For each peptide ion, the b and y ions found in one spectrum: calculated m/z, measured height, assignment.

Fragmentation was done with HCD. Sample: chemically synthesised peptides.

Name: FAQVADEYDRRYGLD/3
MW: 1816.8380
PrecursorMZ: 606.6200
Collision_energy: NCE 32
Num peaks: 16
134.045 4 y1
219.113 28 b2
247.129 2 y2
347.171 16 b3
390.212 24 y6^2
446.240 2 b4
529.257 10 y8^2
593.778 40 y9^2
623.315 3 y5
651.291 22 y10^2
686.810 82 y11^2
736.344 100 y12^2
779.416 10 y6
800.374 85 y13^2
835.892 66 y14^2
1301.576 1 y10

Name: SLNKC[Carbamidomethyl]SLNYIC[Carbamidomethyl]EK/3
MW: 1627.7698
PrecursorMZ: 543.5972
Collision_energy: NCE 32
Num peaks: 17
147.113 20 y1
201.123 45 b2
276.155 16 y2
315.166 4 b3
436.186 100 y3
549.270 72 y4
603.292 17 b5
657.813 14 y10^2
690.324 43 b6
712.333 58 y5
714.834 37 y11^2
803.408 12 b7
826.376 86 y6
917.451 10 b8
939.460 11 y7
1026.492 18 y8
1186.523 35 y9

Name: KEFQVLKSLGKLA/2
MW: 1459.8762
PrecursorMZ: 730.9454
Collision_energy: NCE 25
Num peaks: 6
203.139 17 y2
629.880 75 b11^2
632.340 8 b5
666.898 8 y12^2
686.422 100 b12^2
716.466 8 y7

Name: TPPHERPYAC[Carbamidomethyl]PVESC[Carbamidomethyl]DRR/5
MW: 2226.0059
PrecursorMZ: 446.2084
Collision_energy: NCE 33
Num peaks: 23
166.114 42 y2^2
175.119 31 y1
199.108 17 b2
223.627 3 y3^2
303.642 2 y4^2
331.220 22 y2
340.163 11 y8^3
347.158 29 y5^2
408.212 2 b7^2
411.680 89 y6^2
461.214 38 y7^2
489.743 12 b8^2
509.740 100 y8^2
525.262 29 b9^2
541.252 6 b14^3
555.924 3 y13^3
589.756 3 y9^2
598.939 8 y14^3
605.277 20 b10^2
606.278 9 y4
644.625 23 y15^3
676.976 14 y16^3
755.332 4 y12^2

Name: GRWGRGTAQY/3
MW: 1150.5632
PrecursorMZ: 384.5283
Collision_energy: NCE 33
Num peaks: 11
182.081 82 y1
214.130 12 b2
307.169 10 b5^2
335.680 4 b6^2
386.204 63 b7^2
400.209 9 b3
421.723 100 b8^2
457.231 3 b4
485.752 59 b9^2
771.401 8 b7
842.438 5 b8

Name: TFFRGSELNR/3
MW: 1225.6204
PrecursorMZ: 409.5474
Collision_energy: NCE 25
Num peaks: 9
175.119 4 y1
249.123 4 b2
289.162 2 y2
402.246 4 y3
416.225 3 y7^2
489.759 100 y8^2
531.289 1 y4
563.294 44 y9^2
675.342 3 y6

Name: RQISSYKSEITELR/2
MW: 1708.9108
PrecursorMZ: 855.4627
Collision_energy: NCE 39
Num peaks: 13
175.119 100 y1
285.167 4 b2
288.203 15 y2
518.293 19 y4
540.278 19 b9^2
631.377 29 y5
847.452 7 y7
1079.548 27 b9
1192.632 11 b10
1293.680 14 b11
1422.722 6 b12
1535.806 3 b13
1553.817 5 y13

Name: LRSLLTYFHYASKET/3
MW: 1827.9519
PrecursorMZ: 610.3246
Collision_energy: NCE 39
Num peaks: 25
120.066 39 y1
249.108 2 y2
270.192 7 b2
342.724 6 b6^2
349.671 7 y6^2
357.224 6 b3
377.203 9 y3
418.201 7 y7^2
424.255 4 b7^2
464.235 5 y4
470.309 19 b4
497.790 2 b8^2
535.272 7 y5
566.319 45 b9^2
583.393 25 b5
647.851 14 b10^2
680.333 3 y11^2
683.369 9 b11^2
684.440 45 b6
698.336 16 y6
726.885 4 b12^2
835.394 6 y7
847.504 61 b7
994.572 100 b8
1131.631 11 b9

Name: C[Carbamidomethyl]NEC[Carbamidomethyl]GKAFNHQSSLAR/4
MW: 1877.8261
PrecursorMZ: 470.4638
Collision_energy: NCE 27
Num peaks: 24
175.119 5 y1
246.156 14 y2
275.081 12 b2
331.185 5 y6^2
359.240 7 y3
399.714 11 y7^2
404.123 9 b3
406.831 16 b10^3
439.234 12 y12^3
446.272 23 y4
449.517 32 b11^3
456.736 18 y8^2
478.528 4 b12^3
492.577 29 y13^3
530.270 25 y9^2
533.304 100 y5
535.591 34 y14^3
541.213 4 b9^2
565.789 55 y10^2
573.606 50 y15^3
609.743 12 b10^2
658.347 12 y12^2
661.363 30 y6
738.362 9 y13^2

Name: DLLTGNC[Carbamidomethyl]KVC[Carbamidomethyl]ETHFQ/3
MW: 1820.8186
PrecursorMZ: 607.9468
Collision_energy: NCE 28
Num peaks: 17
147.076 17 y1
229.118 55 b2
294.145 10 y2
342.202 11 b3
431.204 5 y3
443.250 5 b4
524.748 2 y8^2
532.251 10 y4
604.763 7 y9^2
661.294 4 y5
661.784 6 y10^2
690.295 47 y11^2
740.819 100 y12^2
797.361 56 y13^2
821.325 13 y6
920.393 8 y7
1048.488 3 y8

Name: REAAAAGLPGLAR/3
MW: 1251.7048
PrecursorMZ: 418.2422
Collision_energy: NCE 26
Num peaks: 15
175.119 3 y1
246.156 1 y2
257.161 76 y5^2
285.653 7 b6^2
286.151 1 b2
314.164 6 b7^2
359.240 3 y3
416.262 18 y4
428.225 2 b4
499.262 12 b5
513.314 100 y5
570.299 3 b6
627.321 81 b7
683.420 3 y7
740.405 22 b8